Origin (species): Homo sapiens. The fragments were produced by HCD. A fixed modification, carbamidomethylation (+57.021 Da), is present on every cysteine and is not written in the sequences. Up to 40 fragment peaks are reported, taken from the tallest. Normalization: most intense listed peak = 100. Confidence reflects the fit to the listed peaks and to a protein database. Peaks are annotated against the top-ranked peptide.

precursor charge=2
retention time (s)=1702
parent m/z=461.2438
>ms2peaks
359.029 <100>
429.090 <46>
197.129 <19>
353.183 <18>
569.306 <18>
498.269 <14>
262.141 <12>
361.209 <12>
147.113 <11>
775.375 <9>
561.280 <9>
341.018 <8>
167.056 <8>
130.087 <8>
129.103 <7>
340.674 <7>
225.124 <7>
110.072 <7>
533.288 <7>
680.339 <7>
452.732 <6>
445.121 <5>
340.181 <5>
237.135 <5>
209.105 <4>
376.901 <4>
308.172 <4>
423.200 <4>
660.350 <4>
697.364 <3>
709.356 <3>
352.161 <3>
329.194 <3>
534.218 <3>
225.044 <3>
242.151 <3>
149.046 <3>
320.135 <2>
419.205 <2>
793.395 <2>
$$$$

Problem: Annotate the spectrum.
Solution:
110.072 imm(H)
129.103 y1-H2O
130.087 y1-NH3
147.113 y1
197.129 a2
209.105 int AH
225.124 b2
237.135 int HV
242.151 int LQ
262.141 y2
308.172 int AHV
340.181 y6-H2O^2
340.674 y6-NH3^2
352.161 int HVD
353.183 b3
361.209 y3
423.200 int AHVD
452.732 precursor-NH3^2
498.269 y4
533.288 a5
561.280 b5
569.306 y5
660.350 b6
680.339 y6-NH3
697.364 y6
775.375 b7

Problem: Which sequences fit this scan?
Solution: {"(-17.03)-QLQAHVDK": 0.99}

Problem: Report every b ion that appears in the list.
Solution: b2, b3, b5, b6 and b7.

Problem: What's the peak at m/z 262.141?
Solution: m/z 262.141: y2, the last 2 residues (DK), charge 1+.

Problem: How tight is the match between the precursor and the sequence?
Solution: +1.6 ppm, based on a calculated m/z of 461.2431.